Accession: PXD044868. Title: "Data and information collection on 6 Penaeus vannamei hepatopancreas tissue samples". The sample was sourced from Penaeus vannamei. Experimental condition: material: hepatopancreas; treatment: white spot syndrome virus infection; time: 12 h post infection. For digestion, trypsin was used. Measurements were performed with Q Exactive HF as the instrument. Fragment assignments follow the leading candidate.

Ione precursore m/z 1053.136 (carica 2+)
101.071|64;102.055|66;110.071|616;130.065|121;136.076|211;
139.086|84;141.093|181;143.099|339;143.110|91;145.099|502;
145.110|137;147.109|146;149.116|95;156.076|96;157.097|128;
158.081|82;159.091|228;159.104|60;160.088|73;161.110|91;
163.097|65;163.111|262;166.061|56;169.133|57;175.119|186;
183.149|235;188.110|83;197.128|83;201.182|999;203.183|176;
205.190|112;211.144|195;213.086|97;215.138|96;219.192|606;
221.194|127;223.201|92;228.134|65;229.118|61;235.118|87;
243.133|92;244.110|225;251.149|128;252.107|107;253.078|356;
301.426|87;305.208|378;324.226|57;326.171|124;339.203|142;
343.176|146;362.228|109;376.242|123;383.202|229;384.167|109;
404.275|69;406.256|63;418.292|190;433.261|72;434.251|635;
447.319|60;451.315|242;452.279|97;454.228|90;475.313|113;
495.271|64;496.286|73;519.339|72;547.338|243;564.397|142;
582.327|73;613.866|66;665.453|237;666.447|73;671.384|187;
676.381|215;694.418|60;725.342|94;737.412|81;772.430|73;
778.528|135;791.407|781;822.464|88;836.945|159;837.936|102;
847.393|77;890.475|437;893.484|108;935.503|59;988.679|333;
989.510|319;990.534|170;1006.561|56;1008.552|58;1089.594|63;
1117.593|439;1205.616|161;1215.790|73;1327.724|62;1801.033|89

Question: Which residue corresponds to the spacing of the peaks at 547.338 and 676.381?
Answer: Observed difference: 129.043. Matching residue: glutamate (E). Residue mass: 129.043.

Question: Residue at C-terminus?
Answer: Leucine or isoleucine (L/I)

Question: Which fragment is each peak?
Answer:
mz,ion
564.397,y2
665.453,y3
778.528,y4
988.679,y6
1215.790,y8
434.251,b1
547.338,b2
676.381,b3
791.407,b4
890.475,b5
1117.593,b7
1327.724,b9
406.256,a1
519.339,a2
324.226,PII internal
339.203,QPI internal
101.071,imm Q
102.055,imm E

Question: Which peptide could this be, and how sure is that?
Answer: (+304.21)-ELEDVVQPIITK(+304.21)L
Confidence: confident, 99%

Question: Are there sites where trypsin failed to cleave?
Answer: 1 found, after K12.

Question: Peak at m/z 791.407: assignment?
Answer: m/z 791.407 is assigned as b4, that is, the first 4 residues (ELED), charge 1+.

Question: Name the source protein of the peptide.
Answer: Bip (C7M84_015661, A0A423SQ51), residues 622 to 634 (not unique: other genes encoding it, 2).

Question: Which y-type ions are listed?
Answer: y2, y3, y4, y6 and y8.